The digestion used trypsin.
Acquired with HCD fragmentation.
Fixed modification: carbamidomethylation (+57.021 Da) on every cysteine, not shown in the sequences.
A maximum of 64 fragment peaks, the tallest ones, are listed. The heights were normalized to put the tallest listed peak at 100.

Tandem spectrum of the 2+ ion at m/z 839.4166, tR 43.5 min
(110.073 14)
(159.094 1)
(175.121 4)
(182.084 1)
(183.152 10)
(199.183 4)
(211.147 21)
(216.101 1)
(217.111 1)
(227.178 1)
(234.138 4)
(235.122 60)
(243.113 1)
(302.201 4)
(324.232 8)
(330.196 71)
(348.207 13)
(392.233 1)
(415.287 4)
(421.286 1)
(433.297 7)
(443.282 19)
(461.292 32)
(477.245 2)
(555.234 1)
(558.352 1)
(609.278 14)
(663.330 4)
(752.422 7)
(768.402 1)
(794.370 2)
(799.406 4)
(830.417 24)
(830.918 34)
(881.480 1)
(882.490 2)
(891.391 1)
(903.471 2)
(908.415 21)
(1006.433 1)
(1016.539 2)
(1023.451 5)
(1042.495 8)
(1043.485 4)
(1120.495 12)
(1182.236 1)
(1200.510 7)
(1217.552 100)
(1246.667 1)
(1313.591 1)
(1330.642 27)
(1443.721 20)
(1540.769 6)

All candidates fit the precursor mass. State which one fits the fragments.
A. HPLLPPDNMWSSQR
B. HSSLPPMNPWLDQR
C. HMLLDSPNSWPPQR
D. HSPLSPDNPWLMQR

A

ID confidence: 0.99
Annotated peaks: immonium H at 110.073; immonium W at 159.094; y1 at 175.121; internal PL-CO at 183.152; internal LL-CO at 199.183; internal PL at 211.147; internal SQ at 216.101; b2-H2O at 217.111; internal LL at 227.178; b2 at 235.122; internal PLL at 324.232; b3-H2O at 330.196; b3 at 348.207; internal PLLP at 421.286; a4 at 433.297; b4-H2O at 443.282; b4 at 461.292; y4 at 477.245; internal PPDNM at 555.234; b5 at 558.352; y10 2+ at 609.278; y5 at 663.330; b7-H2O at 752.422; y6 at 794.370; precursor-H2O 2+ at 830.417; precursor-H2O 2+ M+1 at 830.918; y7-NH3 at 891.391; y7 at 908.415; y8 at 1023.451; y9 at 1120.495; y10 at 1217.552; y11 at 1330.642; y12 at 1443.721; y13 at 1540.769